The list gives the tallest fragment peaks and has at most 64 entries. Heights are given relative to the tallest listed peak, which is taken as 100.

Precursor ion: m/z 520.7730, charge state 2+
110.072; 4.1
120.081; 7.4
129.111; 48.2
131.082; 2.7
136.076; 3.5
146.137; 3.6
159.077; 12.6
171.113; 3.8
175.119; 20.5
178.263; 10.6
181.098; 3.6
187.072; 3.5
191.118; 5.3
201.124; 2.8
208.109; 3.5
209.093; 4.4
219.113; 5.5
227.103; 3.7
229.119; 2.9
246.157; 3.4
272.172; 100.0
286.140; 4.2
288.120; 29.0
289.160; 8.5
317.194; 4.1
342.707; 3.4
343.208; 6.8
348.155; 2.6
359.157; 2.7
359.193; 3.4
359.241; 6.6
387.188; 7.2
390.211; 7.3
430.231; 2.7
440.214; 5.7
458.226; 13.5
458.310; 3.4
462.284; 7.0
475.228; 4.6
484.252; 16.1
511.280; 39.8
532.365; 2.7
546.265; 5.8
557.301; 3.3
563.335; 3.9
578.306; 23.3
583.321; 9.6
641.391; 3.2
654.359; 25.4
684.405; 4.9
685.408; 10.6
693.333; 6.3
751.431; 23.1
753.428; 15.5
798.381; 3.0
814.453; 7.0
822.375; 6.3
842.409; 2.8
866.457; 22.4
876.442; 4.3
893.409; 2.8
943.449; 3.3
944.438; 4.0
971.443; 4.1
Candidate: TGEVAVPDPR - 99%
Modified residues: none
Monoisotopic mass: 1039.5298 Da
Error: +1.6 ppm
Matched intensity: 44%
Bond coverage: 7 of 9
From protein: Ribosome-binding ATPase YchF (ychF, Q2K5T8)
Measured neutral mass: 1039.531 Da
Ions assigned:
110.072; 4.1 "unknown"
120.081; 7.4 "unknown"
129.111; 48.2 "unknown"
131.082; 2.7 "a2"
136.076; 3.5 "unknown"
146.137; 3.6 "unknown"
159.077; 12.6 "b2"
171.113; 3.8 "int(VA)"
175.119; 20.5 "y1"
178.263; 10.6 "unknown"
181.098; 3.6 "unknown"
187.072; 3.5 "int(GE)"
191.118; 5.3 "unknown"
201.124; 2.8 "int(EV-CO)"
208.109; 3.5 "unknown"
209.093; 4.4 "unknown"
219.113; 5.5 "unknown"
227.103; 3.7 "unknown"
229.119; 2.9 "int(EV)"
246.157; 3.4 "unknown"
272.172; 100.0 "y2"
286.140; 4.2 "int(GEV)"
288.120; 29.0 "b3"
289.160; 8.5 "unknown"
317.194; 4.1 "unknown"
342.707; 3.4 "unknown"
343.208; 6.8 "unknown"
348.155; 2.6 "unknown"
359.157; 2.7 "unknown"
359.193; 3.4 "a4"
359.241; 6.6 "unknown"
387.188; 7.2 "b4"
390.211; 7.3 "unknown"
430.231; 2.7 "a5"
440.214; 5.7 "b5-H2O"
458.226; 13.5 "b5"
458.310; 3.4 "unknown"
462.284; 7.0 "unknown"
475.228; 4.6 "unknown"
484.252; 16.1 "y4"
511.280; 39.8 "unknown"
532.365; 2.7 "unknown"
546.265; 5.8 "unknown"
557.301; 3.3 "unknown"
563.335; 3.9 "unknown"
578.306; 23.3 "unknown"
583.321; 9.6 "y5"
641.391; 3.2 "unknown"
654.359; 25.4 "y6"
684.405; 4.9 "unknown"
685.408; 10.6 "unknown"
693.333; 6.3 "unknown"
751.431; 23.1 "unknown"
753.428; 15.5 "y7"
798.381; 3.0 "unknown"
814.453; 7.0 "unknown"
822.375; 6.3 "unknown"
842.409; 2.8 "unknown"
866.457; 22.4 "unknown"
876.442; 4.3 "unknown"
893.409; 2.8 "unknown"
943.449; 3.3 "unknown"
944.438; 4.0 "unknown"
971.443; 4.1 "unknown"

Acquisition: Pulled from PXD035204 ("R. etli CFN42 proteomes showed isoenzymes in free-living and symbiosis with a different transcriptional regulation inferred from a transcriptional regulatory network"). Sample organism: Rhizobium etli CFN 42. The protease used was trypsin. Precursors were fragmented using HCD; instrument: LTQ.